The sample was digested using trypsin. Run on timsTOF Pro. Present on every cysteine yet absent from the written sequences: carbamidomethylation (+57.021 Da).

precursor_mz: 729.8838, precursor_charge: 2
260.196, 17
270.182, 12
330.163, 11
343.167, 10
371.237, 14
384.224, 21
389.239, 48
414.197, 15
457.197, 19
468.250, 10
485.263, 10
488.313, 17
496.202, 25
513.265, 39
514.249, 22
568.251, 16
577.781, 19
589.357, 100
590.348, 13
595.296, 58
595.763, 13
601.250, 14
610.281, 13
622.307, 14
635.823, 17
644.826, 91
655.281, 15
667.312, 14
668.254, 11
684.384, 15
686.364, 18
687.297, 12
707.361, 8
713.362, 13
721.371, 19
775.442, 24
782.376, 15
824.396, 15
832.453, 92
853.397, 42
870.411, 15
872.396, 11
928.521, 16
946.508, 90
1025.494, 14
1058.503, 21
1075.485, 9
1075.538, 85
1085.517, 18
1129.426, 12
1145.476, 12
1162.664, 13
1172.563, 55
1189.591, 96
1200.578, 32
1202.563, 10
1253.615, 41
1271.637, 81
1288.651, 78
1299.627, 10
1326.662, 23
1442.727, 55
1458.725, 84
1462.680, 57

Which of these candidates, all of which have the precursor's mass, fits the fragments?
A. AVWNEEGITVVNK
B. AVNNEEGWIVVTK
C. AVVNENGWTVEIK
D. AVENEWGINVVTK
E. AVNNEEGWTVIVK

The answer is C, AVVNENGWTVEIK. b and y ions matched to peaks: 2 for A, 2 for B, 16 for C, 3 for D and 2 for E.

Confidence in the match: near certain
Explained peaks: y2+ 260.196 | b3+ 270.182 | internal TVE 330.163 | b4+ 384.224 | y3+ 389.239 | y4+ 488.313 | b5+ 513.265 | y5+ 589.357 | y10++ 595.296 | b6-NH3+ 610.281 | y11-H2O++ 635.823 | y11++ 644.826 | b7-NH3+ 667.312 | precursor-NH3++ 721.371 | y6+ 775.442 | y7+ 832.453 | b8-NH3+ 853.397 | b8+ 870.411 | y8+ 946.508 | y9-NH3+ 1058.503 | y9+ 1075.538 | y10-NH3+ 1172.563 | y10+ 1189.591 | y11-NH3+ 1271.637 | y11+ 1288.651